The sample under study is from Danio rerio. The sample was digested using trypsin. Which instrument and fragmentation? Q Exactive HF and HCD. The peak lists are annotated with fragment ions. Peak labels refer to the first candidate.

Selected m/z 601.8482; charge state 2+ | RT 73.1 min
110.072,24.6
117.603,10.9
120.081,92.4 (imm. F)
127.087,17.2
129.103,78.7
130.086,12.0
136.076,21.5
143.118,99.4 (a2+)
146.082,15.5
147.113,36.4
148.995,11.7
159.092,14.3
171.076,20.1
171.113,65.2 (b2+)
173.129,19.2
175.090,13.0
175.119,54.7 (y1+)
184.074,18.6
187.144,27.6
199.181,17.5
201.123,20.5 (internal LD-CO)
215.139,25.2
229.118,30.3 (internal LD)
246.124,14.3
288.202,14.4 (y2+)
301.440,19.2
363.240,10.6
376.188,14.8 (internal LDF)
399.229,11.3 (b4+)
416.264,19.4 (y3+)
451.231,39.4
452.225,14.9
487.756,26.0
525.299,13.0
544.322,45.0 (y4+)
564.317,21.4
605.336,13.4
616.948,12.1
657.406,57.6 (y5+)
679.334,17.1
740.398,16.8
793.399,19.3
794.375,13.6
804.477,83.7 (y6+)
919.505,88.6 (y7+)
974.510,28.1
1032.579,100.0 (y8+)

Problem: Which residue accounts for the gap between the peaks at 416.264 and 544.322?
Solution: The gap equals 128.058 and corresponds to glutamine (Q), which has a residue mass of 128.059.

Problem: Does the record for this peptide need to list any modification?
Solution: Negative.

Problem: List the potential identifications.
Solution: AVLDFLQQLR 99%

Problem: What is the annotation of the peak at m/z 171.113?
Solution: m/z 171.113 is assigned as b2+, that is, the first 2 residues (AV), charge 1+.

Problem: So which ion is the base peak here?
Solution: The ion y8+ gives the peak at m/z 1032.579; it corresponds to the last 8 residues (LDFLQQLR), charge 1+.

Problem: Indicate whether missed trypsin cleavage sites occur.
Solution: No site was missed.

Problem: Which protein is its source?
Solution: Uncharacterized protein (abhd14b, A0AC58JQR8), residues 204 to 213.